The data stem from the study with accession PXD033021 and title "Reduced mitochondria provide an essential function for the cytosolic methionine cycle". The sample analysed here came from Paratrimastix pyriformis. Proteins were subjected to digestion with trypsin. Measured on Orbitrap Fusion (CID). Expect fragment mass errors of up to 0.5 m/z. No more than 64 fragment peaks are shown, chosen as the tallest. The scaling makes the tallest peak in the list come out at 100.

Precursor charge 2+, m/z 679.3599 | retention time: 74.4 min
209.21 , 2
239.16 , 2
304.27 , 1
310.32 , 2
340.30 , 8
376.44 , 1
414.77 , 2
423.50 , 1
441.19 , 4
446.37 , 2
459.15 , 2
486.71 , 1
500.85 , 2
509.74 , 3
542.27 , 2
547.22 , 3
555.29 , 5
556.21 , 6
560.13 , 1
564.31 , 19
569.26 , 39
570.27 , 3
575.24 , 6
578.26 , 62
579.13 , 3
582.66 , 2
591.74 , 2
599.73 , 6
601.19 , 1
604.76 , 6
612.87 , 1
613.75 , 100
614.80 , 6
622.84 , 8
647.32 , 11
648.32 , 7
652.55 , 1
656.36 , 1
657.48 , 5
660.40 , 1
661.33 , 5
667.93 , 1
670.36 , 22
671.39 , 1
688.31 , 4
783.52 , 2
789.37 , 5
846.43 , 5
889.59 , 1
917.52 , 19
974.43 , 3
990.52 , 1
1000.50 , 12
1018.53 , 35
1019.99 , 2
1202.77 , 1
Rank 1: [TMT6plex]-SEEITGATHAL (prob. 0.99)
Chemical formula: C55[13C]4H97N14[15N]O21; Monoisotopic mass: 1356.7088 Da; Bonds covered: 8 of 10; Protein: Transcriptional Coactivator p15 (PC4) (PAPYR_9737, A0ABQ8UD90); Location: 113-123; Species: Paratrimastix pyriformis; Precursor neutral mass: 1356.705 Da
Ion assignments: y3 340.30; y4 441.19; y6 569.26; b3 575.24; b4 688.31; b5 789.37; b6 846.43; b7 917.52; b8 1018.53; b9(2+) 578.26; b10(2+) 613.75; b8-18 1000.50; a3 547.22; y7 or b4-18 670.36; y6 isotope 570.27